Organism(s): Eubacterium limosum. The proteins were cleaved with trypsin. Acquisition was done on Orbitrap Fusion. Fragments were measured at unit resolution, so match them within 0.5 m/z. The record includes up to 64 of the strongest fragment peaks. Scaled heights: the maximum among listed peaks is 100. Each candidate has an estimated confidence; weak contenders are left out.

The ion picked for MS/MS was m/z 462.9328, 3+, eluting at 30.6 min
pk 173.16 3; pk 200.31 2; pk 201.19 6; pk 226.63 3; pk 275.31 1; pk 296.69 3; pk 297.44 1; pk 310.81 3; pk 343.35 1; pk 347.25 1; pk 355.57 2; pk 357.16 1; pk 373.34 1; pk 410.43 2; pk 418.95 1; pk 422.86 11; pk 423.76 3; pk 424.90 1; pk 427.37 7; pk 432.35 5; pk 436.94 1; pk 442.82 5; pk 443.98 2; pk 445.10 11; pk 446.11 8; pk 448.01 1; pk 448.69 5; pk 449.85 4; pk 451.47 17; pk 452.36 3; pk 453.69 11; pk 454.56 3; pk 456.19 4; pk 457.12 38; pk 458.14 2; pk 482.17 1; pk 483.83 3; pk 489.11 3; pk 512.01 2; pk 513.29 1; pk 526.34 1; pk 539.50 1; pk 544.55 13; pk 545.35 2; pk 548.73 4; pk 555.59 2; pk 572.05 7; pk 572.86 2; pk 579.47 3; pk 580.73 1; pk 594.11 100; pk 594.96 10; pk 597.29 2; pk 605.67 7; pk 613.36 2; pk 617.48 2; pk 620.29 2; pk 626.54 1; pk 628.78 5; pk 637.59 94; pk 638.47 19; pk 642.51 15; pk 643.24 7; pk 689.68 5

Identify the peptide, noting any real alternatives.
{"LSVNEVKDILEK": "99%"}

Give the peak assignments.
y10²⁺ at 594.11, y11²⁺ at 637.59, p-H2O³⁺ at 457.12, b6 at 642.51, y9²⁺ at 544.55, y7²⁺ at 422.86, b2 at 201.19, a2 at 173.16

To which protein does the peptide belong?
NADH-quinone oxidoreductase subunit E (B2M23_11915, A0AAC9QV83), residues 155 to 166; number of other genes with the same peptide: 1.

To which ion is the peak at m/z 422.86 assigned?
The ion y7²⁺ gives the peak at m/z 422.86; it corresponds to the last 7 residues (VKDILEK), charge 2+.

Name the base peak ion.
Ion y10²⁺ is the peak at m/z 594.11: the last 10 residues (VNEVKDILEK), charge 2+.